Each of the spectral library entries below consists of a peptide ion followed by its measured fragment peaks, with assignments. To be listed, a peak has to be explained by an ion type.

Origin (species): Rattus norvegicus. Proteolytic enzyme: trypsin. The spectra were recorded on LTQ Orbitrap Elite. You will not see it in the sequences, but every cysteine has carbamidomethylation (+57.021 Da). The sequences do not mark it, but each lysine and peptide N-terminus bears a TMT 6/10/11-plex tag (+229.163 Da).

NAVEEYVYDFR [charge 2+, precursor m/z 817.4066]
102.055[3.3] = imm E
120.081[6.8] = imm F
136.076[19.9] = imm Y
158.092[3.4] = y1-17
175.119[20.3] = y1
230.170[26.8] = tag ion
305.162[10.0] = y2-17
316.219[6.6] = a1
322.188[100.0] = y2
344.213[12.4] = b1
387.257[9.0] = a2
415.249[14.3] = b2
486.326[4.6] = a3
514.318[12.3] = b3
643.362[12.1] = b4
772.405[19.6] = b5
862.420[4.8] = y6
935.471[12.9] = b6
1120.512[5.2] = y8
Assignment confidence: firm, 99%